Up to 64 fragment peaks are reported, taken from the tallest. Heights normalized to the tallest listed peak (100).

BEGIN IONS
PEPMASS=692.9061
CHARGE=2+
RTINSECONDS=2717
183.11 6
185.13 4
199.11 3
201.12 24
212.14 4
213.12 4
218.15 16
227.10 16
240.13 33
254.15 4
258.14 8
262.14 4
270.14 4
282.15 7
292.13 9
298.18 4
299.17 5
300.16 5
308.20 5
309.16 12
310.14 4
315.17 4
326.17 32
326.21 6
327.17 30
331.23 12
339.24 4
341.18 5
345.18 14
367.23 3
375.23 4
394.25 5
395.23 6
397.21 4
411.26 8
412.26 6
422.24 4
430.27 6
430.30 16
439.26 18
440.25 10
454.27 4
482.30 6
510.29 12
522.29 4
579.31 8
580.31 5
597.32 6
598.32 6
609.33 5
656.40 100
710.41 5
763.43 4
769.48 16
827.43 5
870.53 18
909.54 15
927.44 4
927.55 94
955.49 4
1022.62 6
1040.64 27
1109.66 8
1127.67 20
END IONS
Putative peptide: GSLSLGTIPEVIAK (prob. 99%)
Precursor mass error: +0.2 ppm; Intensity explained: 74%; Bond coverage: 9 of 13; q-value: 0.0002; Protein's organism: Chlorobaculum tepidum; Observed mass: 1383.798 Da; Residues the ladder does not order: G1-L3, P9-E10, A13-K14
Fragment assignments:
* 185.13 = internal IA
* 199.11 = internal PE-28
* 201.12 = y2-17
* 218.15 = y2
* 227.10 = internal PE
* 240.13 = b3-18
* 258.14 = b3
* 326.17 = internal PEV
* 327.17 = b4-18
* 331.23 = y3
* 345.18 = b4
* 430.30 = y4
* 439.26 = internal IPEV
* 440.25 = b5-18
* 510.29 = internal PEVIA
* 598.32 = b7-18
* 656.40 = y6
* 769.48 = y7
* 870.53 = y8
* 909.54 = y9-18
* 927.55 = y9
* 1022.62 = y10-18
* 1040.64 = y10
* 1109.66 = y11-18
* 1127.67 = y11

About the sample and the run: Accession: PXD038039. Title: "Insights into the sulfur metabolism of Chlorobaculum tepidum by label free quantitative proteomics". Sampled organism(s): Chlorobaculum tepidum TLS. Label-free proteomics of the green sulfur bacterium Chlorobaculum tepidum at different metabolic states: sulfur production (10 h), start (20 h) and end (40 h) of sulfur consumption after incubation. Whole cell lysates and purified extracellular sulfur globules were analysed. Conditions of this sample: material: extracellular sulfur globules; time: 40 hours post incubation. Protein digestion was performed with trypsin. Ion dissociation was performed by HCD.